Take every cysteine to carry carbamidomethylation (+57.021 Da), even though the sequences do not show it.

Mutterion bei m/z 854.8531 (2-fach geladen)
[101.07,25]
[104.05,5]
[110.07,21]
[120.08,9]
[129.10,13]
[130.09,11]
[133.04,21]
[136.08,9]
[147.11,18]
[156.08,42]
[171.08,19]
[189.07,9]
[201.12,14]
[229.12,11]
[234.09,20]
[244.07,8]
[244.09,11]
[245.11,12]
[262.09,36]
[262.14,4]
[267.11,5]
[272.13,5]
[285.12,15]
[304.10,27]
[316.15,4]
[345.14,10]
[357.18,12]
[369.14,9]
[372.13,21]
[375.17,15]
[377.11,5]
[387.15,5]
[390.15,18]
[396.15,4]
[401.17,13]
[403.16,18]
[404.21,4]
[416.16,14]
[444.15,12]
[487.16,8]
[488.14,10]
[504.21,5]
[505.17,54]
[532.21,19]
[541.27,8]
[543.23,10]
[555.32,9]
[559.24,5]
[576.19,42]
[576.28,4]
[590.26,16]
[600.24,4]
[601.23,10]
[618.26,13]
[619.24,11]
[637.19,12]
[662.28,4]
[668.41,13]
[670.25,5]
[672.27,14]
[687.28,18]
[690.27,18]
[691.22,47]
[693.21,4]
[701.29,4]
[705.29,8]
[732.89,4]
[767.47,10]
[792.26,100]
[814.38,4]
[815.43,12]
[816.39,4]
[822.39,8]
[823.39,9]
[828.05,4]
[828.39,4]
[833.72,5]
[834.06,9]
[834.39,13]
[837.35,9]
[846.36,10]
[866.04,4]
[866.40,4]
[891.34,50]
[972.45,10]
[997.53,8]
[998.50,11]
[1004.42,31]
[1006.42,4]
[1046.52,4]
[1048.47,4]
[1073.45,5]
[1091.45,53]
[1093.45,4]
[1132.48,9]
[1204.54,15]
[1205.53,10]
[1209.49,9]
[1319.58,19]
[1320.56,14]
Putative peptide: CTQDLSLVTN[Deamidated]CMEH
Match confidence: 99%
Mods: deamidation on N10 | Elemental formula: C67H109N19O27S3 | Mass error: +0.8 ppm | Intensity explained: 58% | Bond coverage: 12 of 13 | Species: Homo sapiens | Observed mass: 1707.692 Da | Residues the ladder does not order: C1-T2
Peaks accounted for: 101.07 imm Q | 104.05 imm M | 110.07 imm H | 133.04 a1 | 156.08 y1 | 201.12 LS internal | 229.12 DL internal | 234.09 a2 | 244.07 b2-H2O | 244.09 QD internal | 262.09 b2 | 267.11 y2-H2O | 285.12 y2 | 316.15 DLS internal | 345.14 TQD internal | 357.18 QDL internal | 372.13 b3-H2O | 377.11 TN[Deamidated]C internal | 390.15 b3 | 416.16 y3 | 487.16 b4-H2O | 488.14 b4-NH3 | 505.17 b4 | 576.19 y4 | 590.26 a5 | 600.24 b5-H2O | 601.23 b5-NH3 | 618.26 b5 | 687.28 b6-H2O | 691.22 y5 | 705.29 b6 | 792.26 y6 | 891.34 y7 | 1004.42 y8 | 1073.45 y9-H2O | 1091.45 y9 | 1204.54 y10

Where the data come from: The sample material stems from Homo sapiens. Experimental condition: method: Q Exactive, LC-MS/MS. The fragmentation method was HCD.